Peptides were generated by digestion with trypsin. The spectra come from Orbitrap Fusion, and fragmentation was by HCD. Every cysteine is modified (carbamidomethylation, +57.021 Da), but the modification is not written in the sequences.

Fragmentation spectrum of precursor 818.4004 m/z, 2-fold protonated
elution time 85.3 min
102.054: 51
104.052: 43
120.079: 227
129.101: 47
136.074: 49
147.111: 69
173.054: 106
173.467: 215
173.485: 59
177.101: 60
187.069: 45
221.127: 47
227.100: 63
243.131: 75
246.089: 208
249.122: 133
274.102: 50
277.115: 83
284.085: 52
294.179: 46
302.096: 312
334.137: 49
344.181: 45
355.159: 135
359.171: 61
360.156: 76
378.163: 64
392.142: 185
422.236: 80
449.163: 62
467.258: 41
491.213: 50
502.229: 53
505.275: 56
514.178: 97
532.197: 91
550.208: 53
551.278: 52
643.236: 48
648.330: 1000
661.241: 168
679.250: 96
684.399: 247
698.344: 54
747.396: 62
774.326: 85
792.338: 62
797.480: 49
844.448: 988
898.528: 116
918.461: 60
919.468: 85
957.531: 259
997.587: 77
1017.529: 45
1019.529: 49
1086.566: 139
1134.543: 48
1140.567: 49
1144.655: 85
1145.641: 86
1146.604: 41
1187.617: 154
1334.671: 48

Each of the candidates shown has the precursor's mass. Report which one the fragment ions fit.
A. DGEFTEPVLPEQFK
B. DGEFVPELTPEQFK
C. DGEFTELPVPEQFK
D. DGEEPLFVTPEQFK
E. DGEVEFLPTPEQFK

Candidate C: DGEFTELPVPEQFK.

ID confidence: firm
Identified fragments:
- y1, 147.111
- y2, 294.179
- y3, 422.236
- y4, 551.278
- y5, 648.330
- y6, 747.396
- y7, 844.448
- y8, 957.531
- y9, 1086.566
- y10, 1187.617
- b2, 173.054
- b3, 302.096
- b4, 449.163
- b5, 550.208
- b6, 679.250
- b7, 792.338
- y1-H2O, 129.101
- b3-H2O, 284.085
- b5-H2O, 532.197
- b6-H2O, 661.241
- b7-H2O, 774.326
- a3, 274.102
- int GE, 187.069
- int FT-CO, 221.127
- int PE, 227.100
- int EL, 243.131
- int FT, 249.122
- int EF, 277.115
- int GEF, 334.137
- int TEL, 344.181
- int PEQ, 355.159
- int EFT, 378.163
- int PVPEQF, 698.344
- imm. E, 102.054
- imm. F, 120.079